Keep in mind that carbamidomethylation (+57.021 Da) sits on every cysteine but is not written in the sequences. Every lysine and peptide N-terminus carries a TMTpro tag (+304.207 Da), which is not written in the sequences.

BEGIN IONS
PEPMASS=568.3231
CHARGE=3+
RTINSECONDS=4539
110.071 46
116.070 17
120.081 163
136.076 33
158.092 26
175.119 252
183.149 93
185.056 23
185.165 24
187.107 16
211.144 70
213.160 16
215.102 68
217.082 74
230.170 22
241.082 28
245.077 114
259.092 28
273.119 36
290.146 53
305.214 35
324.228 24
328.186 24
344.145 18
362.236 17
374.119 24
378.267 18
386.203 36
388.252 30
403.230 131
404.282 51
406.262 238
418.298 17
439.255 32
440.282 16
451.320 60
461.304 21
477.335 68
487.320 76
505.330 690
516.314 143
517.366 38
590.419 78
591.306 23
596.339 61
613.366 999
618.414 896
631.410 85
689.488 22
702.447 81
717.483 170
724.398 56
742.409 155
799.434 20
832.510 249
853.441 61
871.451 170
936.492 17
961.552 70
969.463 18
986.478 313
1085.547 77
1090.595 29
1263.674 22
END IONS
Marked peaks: 175.119 (y1), 290.146 (y2), 403.230 (y3), 516.314 (y4), 613.366 (y5), 742.409 (y6), 871.451 (y7), 986.478 (y8), 1085.547 (y9), 406.262 (b1), 505.330 (b2), 618.414 (b3), 717.483 (b4), 832.510 (b5), 961.552 (b6), 1090.595 (b7), 158.092 (y1-NH3), 273.119 (y2-NH3), 386.203 (y3-NH3), 596.339 (y5-NH3), 724.398 (y6-H2O), 853.441 (y7-H2O), 591.306 (y10-NH3^2+), 487.320 (b2-H2O), 378.267 (a1), 477.335 (a2), 590.419 (a3), 689.488 (a4), 183.149 (internal-PL-CO), 185.165 (internal-VL-CO), 187.107 (internal-VD-CO), 211.144 (internal-PL), 213.160 (internal-VL), 215.102 (internal-VD), 217.082 (internal-DE-CO), 241.082 (internal-EE-H2O), 245.077 (internal-DE), 259.092 (internal-EE), 324.228 (internal-PLL), 328.186 (internal-LVD), 344.145 (internal-VDE), 374.119 (internal-DEE), 439.255 (internal-PLLD), 305.214 (cleaved tag)
Candidates:
  TVLVDEEPLLDR: high, 99%
Mass error: +0.1 ppm; Share of listed intensity explained: 88%; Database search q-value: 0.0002; Precursor neutral mass: 1701.947 Da

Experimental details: Sample from Rattus norvegicus. The sample: material: hippocampus; time: young adult (8 weeks old at start); tmt mix: ethanol gavage and water gavage rats; fraction: 13. Digestion: trypsin. The peptides were measured on Q Exactive HF.